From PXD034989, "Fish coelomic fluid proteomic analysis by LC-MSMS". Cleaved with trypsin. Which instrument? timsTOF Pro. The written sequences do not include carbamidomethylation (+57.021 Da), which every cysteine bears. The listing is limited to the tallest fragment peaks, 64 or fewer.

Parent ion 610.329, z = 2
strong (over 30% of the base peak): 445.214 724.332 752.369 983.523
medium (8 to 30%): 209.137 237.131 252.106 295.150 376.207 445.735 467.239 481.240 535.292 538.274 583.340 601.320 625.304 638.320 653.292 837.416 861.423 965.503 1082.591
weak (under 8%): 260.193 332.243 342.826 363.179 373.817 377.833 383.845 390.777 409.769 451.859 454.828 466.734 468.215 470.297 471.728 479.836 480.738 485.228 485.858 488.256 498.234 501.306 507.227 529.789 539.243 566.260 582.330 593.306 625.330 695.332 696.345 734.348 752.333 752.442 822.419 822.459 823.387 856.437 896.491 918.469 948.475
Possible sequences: {"HVSGSAVGGHAIK": "99%"}
Mods: none | Calculated monoisotopic mass: 1218.6469 Da | Backbone bonds with an ion: 10 of 12 | Residues the ladder does not order: G4-S5, I12-K13
Fragment assignments: 209.137 -> a2 | 237.131 -> b2 | 252.106 -> GGH internal | 260.193 -> y2 | 363.179 -> b4-H2O | 445.214 -> b10^2+ | 468.215 -> b5 | 471.728 -> b11-H2O^2+ | 480.738 -> b11^2+ | 539.243 -> b6 | 582.330 -> y6 | 601.320 -> parent-H2O^2+ | 638.320 -> b7 | 695.332 -> b8 | 734.348 -> b9-H2O | 752.369 -> b9 | 752.442 -> y8 | 822.459 -> y9-NH3 | 896.491 -> y10 | 965.503 -> y11-H2O | 983.523 -> y11 | 1082.591 -> y12